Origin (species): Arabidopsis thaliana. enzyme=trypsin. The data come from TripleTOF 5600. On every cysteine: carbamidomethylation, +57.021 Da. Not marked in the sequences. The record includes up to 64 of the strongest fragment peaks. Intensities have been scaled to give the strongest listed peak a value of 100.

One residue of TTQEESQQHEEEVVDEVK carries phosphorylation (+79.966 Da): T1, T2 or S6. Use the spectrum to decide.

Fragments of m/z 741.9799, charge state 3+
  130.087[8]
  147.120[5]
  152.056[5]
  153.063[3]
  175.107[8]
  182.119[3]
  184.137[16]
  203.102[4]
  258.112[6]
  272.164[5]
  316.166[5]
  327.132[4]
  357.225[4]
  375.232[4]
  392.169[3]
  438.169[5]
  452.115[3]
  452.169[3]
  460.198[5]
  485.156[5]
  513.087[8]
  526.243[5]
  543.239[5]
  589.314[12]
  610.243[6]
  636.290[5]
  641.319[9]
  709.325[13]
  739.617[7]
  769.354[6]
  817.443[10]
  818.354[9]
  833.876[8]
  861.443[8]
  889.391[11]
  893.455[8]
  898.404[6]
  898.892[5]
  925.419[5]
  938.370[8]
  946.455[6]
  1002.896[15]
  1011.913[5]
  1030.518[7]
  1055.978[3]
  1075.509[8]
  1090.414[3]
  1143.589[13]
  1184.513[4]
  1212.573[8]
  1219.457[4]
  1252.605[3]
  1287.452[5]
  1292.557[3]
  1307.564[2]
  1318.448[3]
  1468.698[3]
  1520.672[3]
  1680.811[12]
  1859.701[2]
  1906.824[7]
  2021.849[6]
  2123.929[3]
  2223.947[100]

When tested against b4+ at 460.198, y13++ at 818.354 and y16+ at 2021.849, the placement at S6 holds and the placement at T2 does not. Agreement with b4+ at 460.198, y13++ at 818.354 and y16+ at 2021.849 is found for S6 but not for T1. Site: S6. Peptide: TTQEES[Phospho]QQHEEEVVDEVK.

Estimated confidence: 99%
Peak annotations:
ion	m/z
y1-NH3+	130.087
a2+	175.107
b2+	203.102
b4+	460.198
y5+	589.314
p-H3PO4+++	709.325
y13-H3PO4++	769.354
y7+	817.443
y13++	818.354
y14-H3PO4++	833.876
y15-H3PO4++	898.404
y15-H2O++	938.370
y8+	946.455
y16-NH3++	1002.896
y9+	1075.509
y10+	1212.573
y12+	1468.698
y16+	2021.849